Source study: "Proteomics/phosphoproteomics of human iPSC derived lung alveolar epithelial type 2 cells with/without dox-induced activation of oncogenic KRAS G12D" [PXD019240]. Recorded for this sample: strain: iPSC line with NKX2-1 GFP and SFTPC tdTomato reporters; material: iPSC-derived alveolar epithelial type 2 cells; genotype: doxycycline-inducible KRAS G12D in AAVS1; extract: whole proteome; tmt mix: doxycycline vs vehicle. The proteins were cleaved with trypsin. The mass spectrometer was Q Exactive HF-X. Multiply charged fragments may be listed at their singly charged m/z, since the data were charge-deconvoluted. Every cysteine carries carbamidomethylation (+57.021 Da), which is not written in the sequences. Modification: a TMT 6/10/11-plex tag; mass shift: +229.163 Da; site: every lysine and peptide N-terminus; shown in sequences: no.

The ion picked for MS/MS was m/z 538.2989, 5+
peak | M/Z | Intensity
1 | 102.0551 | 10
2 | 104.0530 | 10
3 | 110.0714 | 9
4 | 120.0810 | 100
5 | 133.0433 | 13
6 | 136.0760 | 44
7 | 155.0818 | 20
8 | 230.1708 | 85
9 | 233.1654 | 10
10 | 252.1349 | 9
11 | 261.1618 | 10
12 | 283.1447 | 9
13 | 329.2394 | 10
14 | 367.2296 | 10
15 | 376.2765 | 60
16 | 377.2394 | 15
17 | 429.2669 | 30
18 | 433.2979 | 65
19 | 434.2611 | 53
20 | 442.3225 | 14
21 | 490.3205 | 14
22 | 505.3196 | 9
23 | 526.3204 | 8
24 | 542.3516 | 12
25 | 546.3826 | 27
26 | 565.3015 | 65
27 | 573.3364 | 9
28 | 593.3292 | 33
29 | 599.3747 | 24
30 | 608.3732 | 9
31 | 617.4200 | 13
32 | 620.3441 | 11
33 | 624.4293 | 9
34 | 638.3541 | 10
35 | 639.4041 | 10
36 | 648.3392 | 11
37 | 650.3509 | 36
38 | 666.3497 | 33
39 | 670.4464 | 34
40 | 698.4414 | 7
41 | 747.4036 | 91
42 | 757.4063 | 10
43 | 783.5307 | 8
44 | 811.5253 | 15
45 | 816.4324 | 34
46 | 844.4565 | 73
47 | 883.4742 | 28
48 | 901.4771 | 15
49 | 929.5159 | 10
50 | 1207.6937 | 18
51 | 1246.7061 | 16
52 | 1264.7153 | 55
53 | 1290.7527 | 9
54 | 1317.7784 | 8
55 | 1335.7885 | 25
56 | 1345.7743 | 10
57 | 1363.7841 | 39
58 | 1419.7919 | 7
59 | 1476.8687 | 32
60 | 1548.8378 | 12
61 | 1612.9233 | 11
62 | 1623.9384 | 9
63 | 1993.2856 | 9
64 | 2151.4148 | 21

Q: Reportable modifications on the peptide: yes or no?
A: Nope.

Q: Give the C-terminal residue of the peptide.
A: Lysine, written K.

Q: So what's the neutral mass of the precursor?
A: Neutral mass = 5 × (m/z − 1.00728) = 2686.458 Da.

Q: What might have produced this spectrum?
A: FGMTPSKGVLFYGPPGCGK [confident, 99%]

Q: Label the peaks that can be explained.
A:
- M immonium, 104.0530
- F immonium, 120.0810
- C(cam) immonium, 133.0433
- Y immonium, 136.0760
- int. GP, 155.0818
- intact tag, 230.1708
- int. LF-28, 233.1654
- int. GPP, 252.1349
- int. LF, 261.1618
- y1, 376.2765
- b1, 377.2394
- y2, 433.2979
- b2, 434.2611
- int. PSK, 542.3516
- b3, 565.3015
- y3, 593.3292
- int. PSKG, 599.3747
- a4, 638.3541
- b4-18, 648.3392
- y4, 650.3509
- b4, 666.3497
- int. PSKGV, 698.4414
- y5, 747.4036
- int. PSKGVL, 811.5253
- y6, 844.4565
- y7, 901.4771
- b7, 1207.6937
- b8-18, 1246.7061
- b8, 1264.7153
- a9, 1335.7885
- b9-18, 1345.7743
- b9, 1363.7841
- b10, 1476.8687
- b11, 1623.9384

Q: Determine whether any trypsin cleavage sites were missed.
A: 1; cleavage was missed after K7.